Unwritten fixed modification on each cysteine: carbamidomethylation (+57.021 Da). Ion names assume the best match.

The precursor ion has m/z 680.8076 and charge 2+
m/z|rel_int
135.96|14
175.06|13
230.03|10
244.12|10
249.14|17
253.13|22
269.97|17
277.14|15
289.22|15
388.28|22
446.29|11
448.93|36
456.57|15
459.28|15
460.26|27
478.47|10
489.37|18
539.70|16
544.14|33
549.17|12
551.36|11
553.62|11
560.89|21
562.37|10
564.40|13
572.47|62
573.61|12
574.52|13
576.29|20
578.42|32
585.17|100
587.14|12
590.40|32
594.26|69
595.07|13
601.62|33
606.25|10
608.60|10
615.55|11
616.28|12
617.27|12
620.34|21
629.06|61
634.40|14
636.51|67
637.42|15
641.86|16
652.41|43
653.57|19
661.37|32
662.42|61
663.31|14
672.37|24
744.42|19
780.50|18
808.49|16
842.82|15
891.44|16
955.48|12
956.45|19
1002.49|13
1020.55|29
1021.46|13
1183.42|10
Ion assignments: 175.06 is y1 +R | 289.22 is y3 +GG | 388.28 is y4 +V | 459.28 is y5 +A | 590.40 is y6 +M | 661.37 is y7 +A | 808.49 is y8 +M(ox) | 955.48 is y9 +M(ox) | 478.47 is y9++ | 277.14 is b2 +IY | 249.14 is a2 | 135.96 is imm(Y)
Best candidate: IYEM(ox)M(ox)AMAVGGR
Est. probability: 85%
Not ruled out: none
Modifications: oxidation on M4 and oxidation on M5; Monoisotopic mass: 1359.5985 Da; Precursor mass error: +1.6 ppm; Backbone bonds with an ion: 9 of 11; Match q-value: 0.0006; Observed mass: 1359.601 Da; Residues whose order the peaks leave open: I1-Y2

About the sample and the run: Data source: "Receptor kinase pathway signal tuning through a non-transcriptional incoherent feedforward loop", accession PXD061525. Sample source (organism): Arabidopsis thaliana. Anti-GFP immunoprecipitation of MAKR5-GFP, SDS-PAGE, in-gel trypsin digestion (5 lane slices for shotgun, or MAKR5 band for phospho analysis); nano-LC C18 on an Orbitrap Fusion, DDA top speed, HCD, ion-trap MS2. Sample details: treatment: CLE45 peptide; material: roots; dose: 20 nM; time: 3 h treatment; extract: anti-GFP immunoprecipitate, gel lane 15-250 kDa. The peptides result from digestion with trypsin. Instrument | Orbitrap Fusion. Fragment m/z values are accurate only to about 0.5.